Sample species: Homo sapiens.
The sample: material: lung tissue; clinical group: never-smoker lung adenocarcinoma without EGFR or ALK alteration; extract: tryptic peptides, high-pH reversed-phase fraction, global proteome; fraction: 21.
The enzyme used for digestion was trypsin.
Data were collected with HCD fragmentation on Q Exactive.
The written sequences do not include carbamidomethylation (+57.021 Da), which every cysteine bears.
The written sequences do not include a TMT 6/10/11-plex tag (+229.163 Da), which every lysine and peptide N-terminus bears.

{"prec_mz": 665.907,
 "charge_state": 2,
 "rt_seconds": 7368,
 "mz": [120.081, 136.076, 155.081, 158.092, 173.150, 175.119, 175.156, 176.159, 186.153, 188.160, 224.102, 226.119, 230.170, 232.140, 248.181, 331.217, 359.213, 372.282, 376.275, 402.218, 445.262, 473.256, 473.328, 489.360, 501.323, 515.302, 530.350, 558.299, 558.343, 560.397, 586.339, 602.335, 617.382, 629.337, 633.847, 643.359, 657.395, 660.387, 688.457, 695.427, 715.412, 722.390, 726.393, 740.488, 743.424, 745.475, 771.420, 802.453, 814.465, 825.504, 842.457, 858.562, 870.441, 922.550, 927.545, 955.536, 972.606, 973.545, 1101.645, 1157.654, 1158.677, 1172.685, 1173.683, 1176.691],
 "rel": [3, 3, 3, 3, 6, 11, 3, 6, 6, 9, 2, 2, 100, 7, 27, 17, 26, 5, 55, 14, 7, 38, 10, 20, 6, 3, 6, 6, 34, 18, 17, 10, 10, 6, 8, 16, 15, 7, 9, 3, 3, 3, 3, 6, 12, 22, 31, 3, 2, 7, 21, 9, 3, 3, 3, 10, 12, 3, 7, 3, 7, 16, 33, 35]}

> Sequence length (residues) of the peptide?
It contains 8 residues.

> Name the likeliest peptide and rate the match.
ENLGQALK
Probability: 0.99

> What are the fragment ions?
376.275: y1
489.360: y2
560.397: y3
688.457: y4
745.475: y5
858.562: y6
972.606: y7
359.213: b1
473.256: b2
586.339: b3
643.359: b4
771.420: b5
842.457: b6
955.536: b7
331.217: a1
445.262: a2
558.343: a3
743.424: a5
814.465: a6
927.545: a7
657.395: precursor-NH3(2+)
230.170: tag ion

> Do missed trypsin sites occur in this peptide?
Zero missed sites.

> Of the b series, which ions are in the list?
b1, b2, b3, b4, b5, b6 and b7.